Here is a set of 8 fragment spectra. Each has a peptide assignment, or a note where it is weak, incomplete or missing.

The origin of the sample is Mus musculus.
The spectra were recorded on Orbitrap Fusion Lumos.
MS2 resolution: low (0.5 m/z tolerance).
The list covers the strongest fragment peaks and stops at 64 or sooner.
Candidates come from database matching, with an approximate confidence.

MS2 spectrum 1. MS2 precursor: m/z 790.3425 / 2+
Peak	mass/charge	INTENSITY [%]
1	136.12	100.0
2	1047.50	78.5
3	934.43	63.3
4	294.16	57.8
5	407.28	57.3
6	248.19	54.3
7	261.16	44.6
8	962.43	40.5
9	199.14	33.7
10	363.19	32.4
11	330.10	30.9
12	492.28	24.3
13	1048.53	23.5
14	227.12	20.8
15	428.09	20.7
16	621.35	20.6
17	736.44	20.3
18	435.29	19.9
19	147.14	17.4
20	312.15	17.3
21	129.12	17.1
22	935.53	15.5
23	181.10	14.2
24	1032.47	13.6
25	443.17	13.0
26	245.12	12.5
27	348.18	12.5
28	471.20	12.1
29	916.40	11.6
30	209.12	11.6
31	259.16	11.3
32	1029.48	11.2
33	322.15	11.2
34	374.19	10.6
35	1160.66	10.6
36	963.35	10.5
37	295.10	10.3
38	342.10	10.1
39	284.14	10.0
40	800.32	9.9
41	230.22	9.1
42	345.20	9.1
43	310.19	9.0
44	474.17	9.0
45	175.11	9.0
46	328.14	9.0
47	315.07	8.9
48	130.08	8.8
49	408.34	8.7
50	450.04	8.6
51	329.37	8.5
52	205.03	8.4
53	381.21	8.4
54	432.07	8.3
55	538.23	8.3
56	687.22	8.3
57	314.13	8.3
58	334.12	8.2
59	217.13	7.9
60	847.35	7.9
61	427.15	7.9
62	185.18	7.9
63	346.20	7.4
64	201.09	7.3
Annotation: {"129.12": "y1-H2O", "147.14": "y1", "181.10": "a2", "209.12": "b2", "230.22": "y2-H2O", "248.19": "y2", "294.16": "a3", "322.15": "b3", "345.20": "y3-H2O", "363.19": "y3", "407.28": "a4", "435.29": "b4", "492.28": "y4", "621.35": "y5", "736.44": "y6", "847.35": "y7-H2O", "934.43": "y8-H3PO4", "935.53": "y8-H3PO4 isotope", "1032.47": "y8", "1047.50": "y9-H3PO4", "1048.53": "y9-H3PO4 isotope", "1160.66": "y10-H3PO4"}
Leading candidate: [Gln->pyro-Glu]-QPLLLS[Phospho]EDEEDTK
How sure: near certain
Molecular formula: C64H103N14O30P | Neutral mass: 1578.670 Da

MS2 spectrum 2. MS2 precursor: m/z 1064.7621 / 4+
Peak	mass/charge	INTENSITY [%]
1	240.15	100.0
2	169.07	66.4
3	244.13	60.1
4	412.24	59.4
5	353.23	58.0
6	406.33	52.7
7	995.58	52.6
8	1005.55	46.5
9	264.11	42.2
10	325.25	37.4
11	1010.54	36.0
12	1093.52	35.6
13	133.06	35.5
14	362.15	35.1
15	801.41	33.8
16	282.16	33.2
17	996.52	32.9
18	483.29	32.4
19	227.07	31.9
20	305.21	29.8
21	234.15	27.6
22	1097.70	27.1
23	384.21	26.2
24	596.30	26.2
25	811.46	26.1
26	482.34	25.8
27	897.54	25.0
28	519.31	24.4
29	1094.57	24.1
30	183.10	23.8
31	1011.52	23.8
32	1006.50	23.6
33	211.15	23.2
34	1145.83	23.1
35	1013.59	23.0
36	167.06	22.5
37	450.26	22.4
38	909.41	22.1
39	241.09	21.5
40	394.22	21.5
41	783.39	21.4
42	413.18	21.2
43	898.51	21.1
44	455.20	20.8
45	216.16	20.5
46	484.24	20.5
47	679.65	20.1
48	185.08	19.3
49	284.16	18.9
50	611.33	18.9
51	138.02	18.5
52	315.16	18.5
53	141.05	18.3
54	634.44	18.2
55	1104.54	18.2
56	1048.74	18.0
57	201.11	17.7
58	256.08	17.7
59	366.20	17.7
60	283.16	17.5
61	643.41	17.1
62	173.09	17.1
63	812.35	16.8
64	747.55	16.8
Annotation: none made
Leading candidate: no peptide assigned
Neutral mass: 4255.019 Da

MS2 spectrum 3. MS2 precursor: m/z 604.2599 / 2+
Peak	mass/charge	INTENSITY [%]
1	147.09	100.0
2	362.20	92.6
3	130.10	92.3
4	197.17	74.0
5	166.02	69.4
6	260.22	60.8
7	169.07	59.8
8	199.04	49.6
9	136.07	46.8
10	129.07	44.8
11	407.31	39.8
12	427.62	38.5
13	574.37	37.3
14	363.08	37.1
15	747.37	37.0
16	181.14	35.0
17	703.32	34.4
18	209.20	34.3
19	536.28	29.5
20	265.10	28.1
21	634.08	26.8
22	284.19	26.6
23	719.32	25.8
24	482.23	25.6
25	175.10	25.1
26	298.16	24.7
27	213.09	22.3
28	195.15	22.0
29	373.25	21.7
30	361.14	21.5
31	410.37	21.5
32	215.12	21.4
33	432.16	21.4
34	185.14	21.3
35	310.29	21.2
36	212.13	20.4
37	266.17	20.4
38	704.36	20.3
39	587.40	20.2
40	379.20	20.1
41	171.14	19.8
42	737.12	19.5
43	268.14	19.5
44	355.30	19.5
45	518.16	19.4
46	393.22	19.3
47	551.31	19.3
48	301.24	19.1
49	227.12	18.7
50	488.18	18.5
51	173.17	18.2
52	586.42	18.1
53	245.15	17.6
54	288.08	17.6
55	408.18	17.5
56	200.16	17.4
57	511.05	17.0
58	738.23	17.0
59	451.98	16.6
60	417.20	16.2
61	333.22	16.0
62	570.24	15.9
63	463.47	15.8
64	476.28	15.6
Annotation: {"129.07": "y1-H2O", "147.09": "y1", "260.22": "y2", "362.20": "a3", "476.28": "y4-H3PO4", "574.37": "y4", "703.32": "y5", "704.36": "y5 isotope", "719.32": "y6-H3PO4"}
Leading candidate: EM[Oxidation]INEFS[Phospho]LK isolated at M+1
How sure: near certain
Molecular formula: C49H80N11O20PS | Neutral mass: 1206.505 Da (M+1 peak)

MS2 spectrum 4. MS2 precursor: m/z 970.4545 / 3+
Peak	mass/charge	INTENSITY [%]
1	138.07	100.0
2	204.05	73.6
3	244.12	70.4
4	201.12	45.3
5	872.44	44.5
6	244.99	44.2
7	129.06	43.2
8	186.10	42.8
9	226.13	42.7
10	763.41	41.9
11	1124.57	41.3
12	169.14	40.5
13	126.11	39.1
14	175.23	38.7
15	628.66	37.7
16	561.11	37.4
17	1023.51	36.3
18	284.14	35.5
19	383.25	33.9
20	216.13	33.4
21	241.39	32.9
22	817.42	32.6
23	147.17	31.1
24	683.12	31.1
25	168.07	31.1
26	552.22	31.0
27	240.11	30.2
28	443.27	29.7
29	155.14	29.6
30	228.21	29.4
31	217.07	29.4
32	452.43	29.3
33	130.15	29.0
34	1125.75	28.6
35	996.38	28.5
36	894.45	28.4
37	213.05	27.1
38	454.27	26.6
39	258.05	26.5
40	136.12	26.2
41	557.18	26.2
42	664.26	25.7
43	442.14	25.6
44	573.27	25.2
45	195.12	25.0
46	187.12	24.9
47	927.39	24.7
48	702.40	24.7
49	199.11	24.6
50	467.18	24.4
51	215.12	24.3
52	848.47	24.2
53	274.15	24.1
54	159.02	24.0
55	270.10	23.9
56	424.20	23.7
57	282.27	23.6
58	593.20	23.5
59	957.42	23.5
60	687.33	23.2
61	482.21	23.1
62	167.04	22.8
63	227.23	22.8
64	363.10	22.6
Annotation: none made
Leading candidate: none found
Neutral mass: 2908.342 Da

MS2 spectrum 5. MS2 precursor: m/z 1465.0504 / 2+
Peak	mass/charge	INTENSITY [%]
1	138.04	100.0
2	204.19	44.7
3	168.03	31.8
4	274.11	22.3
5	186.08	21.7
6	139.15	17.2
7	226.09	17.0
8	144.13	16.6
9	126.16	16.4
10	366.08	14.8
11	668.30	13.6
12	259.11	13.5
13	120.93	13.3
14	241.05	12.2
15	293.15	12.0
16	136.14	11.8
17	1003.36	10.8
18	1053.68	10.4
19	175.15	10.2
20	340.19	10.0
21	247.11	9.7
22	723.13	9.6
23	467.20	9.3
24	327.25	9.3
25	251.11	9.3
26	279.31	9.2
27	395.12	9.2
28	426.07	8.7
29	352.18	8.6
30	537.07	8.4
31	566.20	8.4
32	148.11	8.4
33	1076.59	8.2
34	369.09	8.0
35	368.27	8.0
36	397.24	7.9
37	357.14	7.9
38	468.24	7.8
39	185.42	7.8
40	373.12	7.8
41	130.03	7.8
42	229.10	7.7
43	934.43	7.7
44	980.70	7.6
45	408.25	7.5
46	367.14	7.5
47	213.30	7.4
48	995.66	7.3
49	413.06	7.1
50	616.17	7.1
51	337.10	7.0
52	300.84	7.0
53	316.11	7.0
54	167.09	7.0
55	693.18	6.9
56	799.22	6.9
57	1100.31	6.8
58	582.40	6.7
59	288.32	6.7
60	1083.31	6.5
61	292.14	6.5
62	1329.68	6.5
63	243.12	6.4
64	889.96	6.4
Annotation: none made
Leading candidate: no reliable match
Neutral mass: 2928.086 Da

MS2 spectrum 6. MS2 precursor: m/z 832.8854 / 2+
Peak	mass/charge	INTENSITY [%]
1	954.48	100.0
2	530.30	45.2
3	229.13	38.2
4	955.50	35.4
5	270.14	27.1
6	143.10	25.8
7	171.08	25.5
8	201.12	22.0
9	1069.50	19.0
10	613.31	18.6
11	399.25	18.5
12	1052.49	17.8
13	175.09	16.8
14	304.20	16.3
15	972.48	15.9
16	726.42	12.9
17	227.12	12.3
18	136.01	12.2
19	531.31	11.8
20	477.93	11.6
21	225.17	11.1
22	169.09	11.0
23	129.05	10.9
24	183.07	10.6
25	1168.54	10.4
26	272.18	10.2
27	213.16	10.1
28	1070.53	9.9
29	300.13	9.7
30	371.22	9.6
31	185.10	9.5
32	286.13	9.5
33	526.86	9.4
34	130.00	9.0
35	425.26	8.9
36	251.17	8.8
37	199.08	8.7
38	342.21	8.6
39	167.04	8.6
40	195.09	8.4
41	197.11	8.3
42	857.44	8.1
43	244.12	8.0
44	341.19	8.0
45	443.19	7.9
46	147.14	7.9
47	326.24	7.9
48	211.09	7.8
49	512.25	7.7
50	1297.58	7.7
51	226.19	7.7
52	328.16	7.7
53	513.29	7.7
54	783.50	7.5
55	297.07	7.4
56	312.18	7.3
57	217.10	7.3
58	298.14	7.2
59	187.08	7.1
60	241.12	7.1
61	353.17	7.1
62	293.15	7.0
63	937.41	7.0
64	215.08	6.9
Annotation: none made
Leading candidate: no peptide assigned
Neutral mass: 1663.756 Da

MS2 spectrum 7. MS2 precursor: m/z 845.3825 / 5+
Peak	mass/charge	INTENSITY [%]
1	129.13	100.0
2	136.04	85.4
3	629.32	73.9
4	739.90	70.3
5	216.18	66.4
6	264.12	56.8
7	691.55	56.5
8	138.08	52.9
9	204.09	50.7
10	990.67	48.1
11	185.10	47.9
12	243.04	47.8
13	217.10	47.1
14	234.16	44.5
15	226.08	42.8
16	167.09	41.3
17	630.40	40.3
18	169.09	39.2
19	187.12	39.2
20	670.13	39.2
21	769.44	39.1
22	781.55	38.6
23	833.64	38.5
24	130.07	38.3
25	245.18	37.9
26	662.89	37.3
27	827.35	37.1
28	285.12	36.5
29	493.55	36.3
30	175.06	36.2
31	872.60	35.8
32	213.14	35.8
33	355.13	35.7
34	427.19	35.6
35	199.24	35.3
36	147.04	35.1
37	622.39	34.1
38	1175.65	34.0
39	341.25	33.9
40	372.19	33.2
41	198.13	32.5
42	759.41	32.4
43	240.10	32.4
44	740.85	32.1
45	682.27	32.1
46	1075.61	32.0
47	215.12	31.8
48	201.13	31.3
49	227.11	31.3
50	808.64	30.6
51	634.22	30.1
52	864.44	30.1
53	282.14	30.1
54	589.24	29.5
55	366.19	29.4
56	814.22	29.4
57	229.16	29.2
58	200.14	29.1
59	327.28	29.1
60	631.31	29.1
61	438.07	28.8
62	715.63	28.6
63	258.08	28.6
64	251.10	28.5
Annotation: none made
Leading candidate: no peptide assigned
Neutral mass: 4221.876 Da

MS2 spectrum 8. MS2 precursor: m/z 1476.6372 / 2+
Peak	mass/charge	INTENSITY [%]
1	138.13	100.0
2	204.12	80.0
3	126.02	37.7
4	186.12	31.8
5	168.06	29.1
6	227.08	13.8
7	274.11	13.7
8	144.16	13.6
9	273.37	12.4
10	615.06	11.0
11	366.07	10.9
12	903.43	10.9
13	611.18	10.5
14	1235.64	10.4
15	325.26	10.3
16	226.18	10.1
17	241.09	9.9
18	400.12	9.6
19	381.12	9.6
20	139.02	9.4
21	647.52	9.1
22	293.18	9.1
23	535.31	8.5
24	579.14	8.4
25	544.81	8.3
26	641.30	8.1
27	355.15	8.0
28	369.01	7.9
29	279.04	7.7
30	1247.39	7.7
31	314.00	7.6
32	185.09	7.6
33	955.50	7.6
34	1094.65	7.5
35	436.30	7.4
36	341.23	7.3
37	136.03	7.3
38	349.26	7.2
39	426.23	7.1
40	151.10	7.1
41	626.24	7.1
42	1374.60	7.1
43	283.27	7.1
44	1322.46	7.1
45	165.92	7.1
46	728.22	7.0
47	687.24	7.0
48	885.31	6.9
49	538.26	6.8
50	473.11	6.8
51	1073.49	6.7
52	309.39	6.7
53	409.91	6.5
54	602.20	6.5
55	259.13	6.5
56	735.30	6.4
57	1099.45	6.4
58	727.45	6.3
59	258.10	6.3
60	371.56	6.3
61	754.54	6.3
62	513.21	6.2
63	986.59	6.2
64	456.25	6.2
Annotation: none made
Leading candidate: no peptide assigned
Neutral mass: 2951.260 Da